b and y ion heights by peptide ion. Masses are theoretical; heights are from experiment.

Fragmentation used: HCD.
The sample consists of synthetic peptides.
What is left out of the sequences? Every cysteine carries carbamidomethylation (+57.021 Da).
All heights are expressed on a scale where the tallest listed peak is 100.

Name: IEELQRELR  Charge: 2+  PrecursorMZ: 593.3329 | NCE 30
mz 472.27 intensity 100 <y7++>
mz 175.12 intensity 47 <y1>
mz 407.75 intensity 42 <y6++>
mz 243.13 intensity 34 <b2>
mz 288.20 intensity 32 <y2>
mz 898.46 intensity 32 <b7>
mz 1011.55 intensity 25 <b8>
mz 372.18 intensity 16 <b3>
mz 536.79 intensity 14 <y8++>
mz 769.42 intensity 7 <b6>
mz 417.25 intensity 7 <y3>
mz 485.26 intensity 2 <b4>

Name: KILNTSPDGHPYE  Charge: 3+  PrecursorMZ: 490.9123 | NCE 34
mz 408.18 intensity 100 <y3>
mz 814.34 intensity 69 <y7>
mz 407.67 intensity 50 <y7++>
mz 570.36 intensity 36 <b5>
mz 148.06 intensity 23 <y1>
mz 311.12 intensity 19 <y2>
mz 355.27 intensity 17 <b3>
mz 469.31 intensity 15 <b4>
mz 717.28 intensity 14 <y6>
mz 602.26 intensity 13 <y5>
mz 242.19 intensity 7 <b2>
mz 657.39 intensity 5 <b6>
mz 545.24 intensity 3 <y4>
mz 285.68 intensity 2 <b5++>
mz 235.16 intensity 2 <b4++>
mz 901.37 intensity 1 <y8>
mz 532.28 intensity 1 <b10++>

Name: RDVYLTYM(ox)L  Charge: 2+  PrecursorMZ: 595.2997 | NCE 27
mz 911.46 intensity 100 <b7>
mz 748.40 intensity 54 <b6>
mz 279.14 intensity 53 <y2>
mz 647.35 intensity 37 <b5>
mz 1058.50 intensity 27 <b8>
mz 534.27 intensity 11 <b4>
mz 442.20 intensity 10 <y3>
mz 132.10 intensity 10 <y1>
mz 374.70 intensity 8 <b6++>
mz 529.75 intensity 6 <b8++>

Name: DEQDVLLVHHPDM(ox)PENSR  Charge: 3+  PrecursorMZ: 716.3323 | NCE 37
mz 961.40 intensity 100 <y8>
mz 245.08 intensity 71 <b2>
mz 488.16 intensity 47 <b4>
mz 602.29 intensity 46 <y5>
mz 749.32 intensity 35 <y6>
mz 549.74 intensity 29 <y9++>
mz 373.14 intensity 27 <b3>
mz 1098.46 intensity 23 <y9>
mz 618.26 intensity 22 <y10++>
mz 376.19 intensity 21 <y3>
mz 481.21 intensity 16 <y8++>
mz 175.12 intensity 15 <y1>
mz 780.88 intensity 14 <y13++>
mz 724.34 intensity 12 <y12++>
mz 864.35 intensity 11 <y7>
mz 587.23 intensity 10 <b5>
mz 1235.52 intensity 8 <y10>
mz 667.80 intensity 7 <y11++>
mz 943.42 intensity 7 <b16++>
mz 700.31 intensity 7 <b6>
mz 262.15 intensity 5 <y2>
mz 830.42 intensity 5 <y14++>
mz 887.93 intensity 4 <y15++>
mz 1334.59 intensity 3 <y11>
mz 813.40 intensity 3 <b7>
mz 505.24 intensity 3 <y4>
mz 301.65 intensity 2 <y5++>

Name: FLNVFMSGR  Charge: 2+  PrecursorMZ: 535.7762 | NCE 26
mz 810.39 intensity 100 <y7>
mz 597.28 intensity 81 <y5>
mz 261.16 intensity 33 <b2>
mz 375.20 intensity 32 <b3>
mz 696.35 intensity 29 <y6>
mz 450.21 intensity 23 <y4>
mz 474.27 intensity 10 <b4>
mz 319.17 intensity 10 <y3>
mz 923.48 intensity 8 <y8>
mz 405.70 intensity 3 <y7++>
mz 462.24 intensity 3 <y8++>
mz 621.34 intensity 2 <b5>
mz 232.14 intensity 2 <y2>
mz 175.12 intensity 1 <y1>
mz 752.38 intensity 1 <b6>
mz 348.68 intensity 1 <y6++>

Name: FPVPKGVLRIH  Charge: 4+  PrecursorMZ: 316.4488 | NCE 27
mz 460.30 intensity 100 <y8++>
mz 694.44 intensity 79 <y6>
mz 411.77 intensity 39 <y7++>
mz 307.20 intensity 23 <y8+++>
mz 538.35 intensity 22 <y4>
mz 156.08 intensity 20 <y1>
mz 372.57 intensity 19 <y10+++>
mz 822.53 intensity 15 <y7>
mz 347.72 intensity 12 <y6++>
mz 509.83 intensity 7 <y9++>
mz 637.41 intensity 7 <y5>
mz 425.26 intensity 6 <y3>
mz 269.68 intensity 4 <y4++>
mz 340.22 intensity 3 <y9+++>
mz 245.13 intensity 3 <b2>
mz 269.16 intensity 3 <y2>
mz 319.21 intensity 3 <y5++>
mz 344.20 intensity 2 <b3>

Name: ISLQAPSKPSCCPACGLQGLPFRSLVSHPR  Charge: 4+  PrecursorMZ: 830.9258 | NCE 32
mz 1248.61 intensity 100 <y22++>
mz 996.53 intensity 100 <y18++>
mz 936.80 intensity 85 <y25+++>
mz 832.47 intensity 70 <y15++>
mz 912.49 intensity 64 <y16++>
mz 201.12 intensity 51 <b2>
mz 960.48 intensity 48 <y26+++>
mz 683.39 intensity 31 <y12++>
mz 875.44 intensity 25 <y23+++>
mz 747.42 intensity 24 <y13++>
mz 598.34 intensity 22 <y10++>
mz 1076.55 intensity 21 <y19++>
mz 948.01 intensity 18 <y17++>
mz 442.27 intensity 17 <b4>
mz 513.30 intensity 16 <b5>
mz 175.12 intensity 16 <y1>
mz 832.74 intensity 15 <y22+++>
mz 272.17 intensity 15 <y2>
mz 664.69 intensity 13 <y18+++>
mz 803.96 intensity 11 <y14++>
mz 904.45 intensity 10 <y24+++>
mz 1069.87 intensity 9 <y29+++>
mz 1169.60 intensity 9 <b11>
mz 1200.08 intensity 9 <y21++>
mz 595.33 intensity 9 <y5>
mz 1003.17 intensity 9 <y27+++>
mz 1156.56 intensity 7 <y20++>
mz 1404.70 intensity 7 <y25++>
mz 749.36 intensity 6 <b14++>
mz 718.03 intensity 4 <y19+++>

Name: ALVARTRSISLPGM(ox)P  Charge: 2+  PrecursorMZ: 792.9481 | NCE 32
mz 735.42 intensity 100 <b14++>
mz 417.18 intensity 67 <y4>
mz 584.86 intensity 40 <b11++>
mz 661.90 intensity 27 <b13++>
mz 116.07 intensity 26 <y1>
mz 263.11 intensity 20 <y2>
mz 528.32 intensity 20 <b10++>
mz 185.13 intensity 15 <b2>
mz 320.13 intensity 13 <y3>
mz 511.34 intensity 12 <b5>
mz 1168.72 intensity 12 <b11>
mz 633.39 intensity 9 <b12++>
mz 284.20 intensity 8 <b3>
mz 484.80 intensity 7 <b9++>

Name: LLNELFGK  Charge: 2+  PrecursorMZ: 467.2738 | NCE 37
mz 351.20 intensity 100 <y3>
mz 204.13 intensity 60 <y2>
mz 707.37 intensity 42 <y6>
mz 464.29 intensity 32 <y4>
mz 147.11 intensity 18 <y1>
mz 227.18 intensity 18 <b2>
mz 820.46 intensity 16 <y7>
mz 593.33 intensity 14 <y5>
mz 470.26 intensity 7 <b4>
mz 341.22 intensity 2 <b3>